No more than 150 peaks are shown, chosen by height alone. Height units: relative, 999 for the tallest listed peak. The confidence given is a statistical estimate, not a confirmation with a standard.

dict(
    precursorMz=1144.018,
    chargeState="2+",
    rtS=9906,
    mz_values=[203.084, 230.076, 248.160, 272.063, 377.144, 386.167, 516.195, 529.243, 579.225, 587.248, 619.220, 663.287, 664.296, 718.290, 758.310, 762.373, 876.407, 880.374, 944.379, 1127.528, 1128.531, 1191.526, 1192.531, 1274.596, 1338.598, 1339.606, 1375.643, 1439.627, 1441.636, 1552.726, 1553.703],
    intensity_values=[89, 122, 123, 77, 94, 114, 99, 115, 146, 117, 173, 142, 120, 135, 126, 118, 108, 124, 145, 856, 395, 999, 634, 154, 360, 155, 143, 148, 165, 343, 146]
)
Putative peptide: AMFNDGVLTFPAM(ox)NVNDADTK - 99%
Monoisotopic mass: 2286.0297 Da | Bonds covered: 10 of 20 | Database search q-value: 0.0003 | Neutral mass: 2286.021 Da | Residues the ladder does not order: A1-M2, F3-D5, G6-V7, P11-M13, N16-D19, T20-K21
Labelled peaks:
y2	248.16
y6	663.29
y7	762.37
y8	876.41
y11	1191.53
y12	1338.60
y13	1439.63
y14	1552.73
b2	203.08
b5	579.23
y11-CH4SO	1127.53
y12-CH4SO	1274.60
y13-CH4SO	1375.64
b6-NH3	619.22
b7-NH3	718.29
ND internal	230.08
FND internal	377.14
NDGV internal	386.17
PAM(ox)NV internal	529.24
y6 isotope	664.30
y11-CH4SO isotope	1128.53
y11 isotope	1192.53
y12 isotope	1339.61

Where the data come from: Sample details: organism: Trichodesmium; material: colonies of mixed morphology; setting: open ocean surface, subtropical Atlantic; extract: SDS protein extract, tryptic digest. The protein sample was treated with trypsin for digestion. The peptides were measured on Q Exactive HF.